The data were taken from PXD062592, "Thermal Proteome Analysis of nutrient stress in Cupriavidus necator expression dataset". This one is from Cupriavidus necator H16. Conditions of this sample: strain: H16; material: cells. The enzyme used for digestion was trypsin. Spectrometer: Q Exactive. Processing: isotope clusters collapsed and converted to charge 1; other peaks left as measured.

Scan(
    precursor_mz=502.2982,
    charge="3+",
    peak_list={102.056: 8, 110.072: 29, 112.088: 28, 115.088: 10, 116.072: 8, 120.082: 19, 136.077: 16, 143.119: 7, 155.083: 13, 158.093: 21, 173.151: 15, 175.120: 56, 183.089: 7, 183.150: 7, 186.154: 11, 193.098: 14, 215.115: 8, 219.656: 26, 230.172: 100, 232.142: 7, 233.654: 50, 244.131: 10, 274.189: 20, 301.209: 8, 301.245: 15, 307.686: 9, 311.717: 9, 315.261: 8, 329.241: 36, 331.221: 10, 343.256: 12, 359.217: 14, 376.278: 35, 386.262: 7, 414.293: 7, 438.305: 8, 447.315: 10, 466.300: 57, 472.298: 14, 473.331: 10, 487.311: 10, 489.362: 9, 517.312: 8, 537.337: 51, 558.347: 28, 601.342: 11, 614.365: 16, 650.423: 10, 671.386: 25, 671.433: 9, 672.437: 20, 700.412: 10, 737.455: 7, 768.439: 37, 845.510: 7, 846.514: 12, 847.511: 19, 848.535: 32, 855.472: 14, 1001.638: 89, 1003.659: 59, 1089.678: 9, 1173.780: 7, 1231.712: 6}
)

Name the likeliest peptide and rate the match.
[+229.1629]-VHAISPGPLQTR
How sure: firm, 99%

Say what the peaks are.
- y1, 175.12
- y4, 517.31
- y5, 614.37
- y5²⁺, 307.69
- y6, 671.39
- y7, 768.44
- y8, 855.47
- b1, 329.24
- b2, 466.30
- b2²⁺, 233.65
- b3, 537.34
- b4, 650.42
- b5, 737.46
- y1-NH3, 158.09
- a1, 301.25
- a2, 438.31
- immonium H, 110.07
- immonium R-NH3, 112.09
- whole tag, 230.17

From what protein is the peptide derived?
Enoyl-[acyl-carrier-protein] reductase [NADH] (fabI2, Q0K0R0), residues 189 to 200.

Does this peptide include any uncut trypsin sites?
No site was missed.

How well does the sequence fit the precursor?
Referenced to the computed m/z of 502.2981, the error is +0.2 ppm.